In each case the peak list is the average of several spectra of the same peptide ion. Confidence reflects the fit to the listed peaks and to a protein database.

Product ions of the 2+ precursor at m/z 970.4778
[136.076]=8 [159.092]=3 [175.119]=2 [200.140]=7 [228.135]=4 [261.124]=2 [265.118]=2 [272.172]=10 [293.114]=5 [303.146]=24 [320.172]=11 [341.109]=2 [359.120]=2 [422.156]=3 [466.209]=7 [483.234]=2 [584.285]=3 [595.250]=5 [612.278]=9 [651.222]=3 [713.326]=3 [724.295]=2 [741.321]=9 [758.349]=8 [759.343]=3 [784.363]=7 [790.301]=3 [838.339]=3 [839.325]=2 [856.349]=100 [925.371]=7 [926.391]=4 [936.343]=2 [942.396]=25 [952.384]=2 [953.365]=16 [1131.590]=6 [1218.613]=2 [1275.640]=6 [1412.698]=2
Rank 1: [+57.0215]-GIWNHGSPLFMEIEPR
Reliability: fairly high, 85%
Mods: carbamidomethylation on the N-terminus
Formula: C88H130N24O24S
Matched intensity: 13%
Bond coverage: 7 of 15
Protein: Nucleoside-specific channel-forming protein Tsx (tsx, P0A927)
Residues: 90-105
Protein's organism: Escherichia coli
Matched peaks: 159.092 is Imm-W | 175.119 is y1 | 200.140 is a2 | 228.135 is b2 | 272.172 is y2 | 1131.590 is y9 | 1218.613 is y10 | 1275.640 is y11 | 1412.698 is y12

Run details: The sample comes from Escherichia coli. Fragmented using HCD.